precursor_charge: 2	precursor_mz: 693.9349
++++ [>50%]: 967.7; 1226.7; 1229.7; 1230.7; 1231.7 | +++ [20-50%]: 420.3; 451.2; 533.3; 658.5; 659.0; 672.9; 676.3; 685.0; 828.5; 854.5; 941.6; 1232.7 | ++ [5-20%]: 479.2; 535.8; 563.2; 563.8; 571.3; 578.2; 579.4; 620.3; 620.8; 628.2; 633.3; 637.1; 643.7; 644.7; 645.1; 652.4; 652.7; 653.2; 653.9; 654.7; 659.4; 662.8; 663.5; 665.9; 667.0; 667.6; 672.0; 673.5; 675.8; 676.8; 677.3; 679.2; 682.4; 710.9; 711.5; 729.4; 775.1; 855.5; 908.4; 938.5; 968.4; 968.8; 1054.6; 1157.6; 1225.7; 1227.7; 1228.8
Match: (+304.21)-DLPVVLLTGR (0.99)
Mods: a TMTpro tag on the N-terminus; Error: -1.0 ppm; Source protein: Uncharacterized protein (KY5_6372, A0A291QHV7); Species: Streptomyces formicae; Order not fixed by the main ion series: P3-V4, T8-R10
Peaks accounted for:
- y6, 658.5
- y8, 854.5
- y9, 967.7
- b1, 420.3
- b2, 533.3
- b4, 729.4
- b5, 828.5
- b6, 941.6
- b7, 1054.6
- b4-H2O, 711.5
- parent-H2O^2, 685.0
- y8 M+1, 855.5

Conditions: Material from Streptomyces formicae was analysed. Cleavage enzyme: trypsin. Spectra were recorded on Orbitrap Eclipse using CID fragmentation. Fragment masses are of low resolution, good to about 0.5 m/z.